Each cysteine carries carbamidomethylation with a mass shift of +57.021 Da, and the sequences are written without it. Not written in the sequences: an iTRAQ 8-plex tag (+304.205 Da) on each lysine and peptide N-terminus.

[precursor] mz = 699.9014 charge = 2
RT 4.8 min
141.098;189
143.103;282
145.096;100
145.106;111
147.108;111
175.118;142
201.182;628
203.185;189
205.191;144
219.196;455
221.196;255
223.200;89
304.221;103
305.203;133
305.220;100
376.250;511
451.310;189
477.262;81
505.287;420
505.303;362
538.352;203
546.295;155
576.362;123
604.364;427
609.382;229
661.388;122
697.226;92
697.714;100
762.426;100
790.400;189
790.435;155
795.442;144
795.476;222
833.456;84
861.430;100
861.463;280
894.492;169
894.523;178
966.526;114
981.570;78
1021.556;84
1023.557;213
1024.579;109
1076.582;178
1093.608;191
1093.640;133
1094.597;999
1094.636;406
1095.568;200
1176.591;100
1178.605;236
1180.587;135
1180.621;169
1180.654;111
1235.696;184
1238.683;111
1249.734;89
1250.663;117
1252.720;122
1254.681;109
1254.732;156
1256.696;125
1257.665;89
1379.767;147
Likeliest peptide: AEVGEASK, probability 99%
PTMs: only the fixed ones
Calculated monoisotopic mass: 1397.7976 Da
Precursor error: -6.7 ppm
Share of listed intensity explained: 27%
Bond coverage: 7 of 7
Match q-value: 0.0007
Residues whose order the peaks leave open: none
Marked peaks: y1+ = 451.310, y2+ = 538.352, y3+ = 609.382, y5+ = 795.442, y6+ = 894.523, y7+ = 1023.557, b1+ = 376.250, b2+ = 505.287, b3+ = 604.364, b4+ = 661.388, b5+ = 790.435, b6+ = 861.463, a3+ = 576.362, a5+ = 762.426

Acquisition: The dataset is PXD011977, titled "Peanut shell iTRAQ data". The biological source of the sample is Arachis hypogaea. The sample: run type: fraction series; material: shell; extract: high-pH reversed-phase peptide fraction; itraq channels: mixed treatment conditions. Peptides were generated by digestion with trypsin. Instrument: TripleTOF 5600.